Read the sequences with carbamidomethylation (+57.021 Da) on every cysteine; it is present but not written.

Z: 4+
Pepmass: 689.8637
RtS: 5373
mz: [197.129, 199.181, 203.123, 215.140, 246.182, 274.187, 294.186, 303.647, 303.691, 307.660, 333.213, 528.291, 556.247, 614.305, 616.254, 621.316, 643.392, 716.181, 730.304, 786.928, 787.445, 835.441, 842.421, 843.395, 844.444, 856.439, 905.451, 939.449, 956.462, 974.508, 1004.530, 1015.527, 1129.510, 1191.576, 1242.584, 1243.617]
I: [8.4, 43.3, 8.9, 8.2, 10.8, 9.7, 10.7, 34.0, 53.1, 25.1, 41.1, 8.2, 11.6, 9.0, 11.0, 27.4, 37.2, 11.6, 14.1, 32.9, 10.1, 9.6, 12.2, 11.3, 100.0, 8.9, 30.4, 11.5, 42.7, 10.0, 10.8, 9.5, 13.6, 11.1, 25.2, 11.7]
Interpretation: ILKENEDNLN[Deamidated]GDDVREGLTAIISVK
Probability: 0.90
Runners-up: nothing close
PTMs: deamidation on N10; Molecular formula: C117H198N32O44; Theoretical neutral mass: 2755.4240 Da; Error: +0.6 ppm; Intensity explained: 52%; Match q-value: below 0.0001; Source protein: DNA gyrase subunit B (gyrB, A0AAX1K3A2); Protein positions: 313-337; Organism: Streptococcus mutans; Observed mass: 2755.426 Da
Assigned peaks: {"a2": 199.181, "y4-NH3++": 215.140, "y2": 246.182, "y3": 333.213, "b11++": 621.316, "y12++": 643.392, "y15++": 786.928, "y16-H2O++": 835.441, "b7": 842.421, "y16++": 844.444, "b8-NH3": 939.449, "b8": 956.462, "y19++": 1015.527}

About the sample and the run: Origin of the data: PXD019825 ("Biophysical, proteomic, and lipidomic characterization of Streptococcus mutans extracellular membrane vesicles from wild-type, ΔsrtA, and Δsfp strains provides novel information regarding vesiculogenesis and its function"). Organism of origin: Streptococcus mutans serotype C. Recorded for this sample: material: cytoplasmic membrane; medium: Terleckyj defined medium; genotype: wild type. Enzyme used for proteolysis: trypsin. Spectrometer: Q Exactive HF.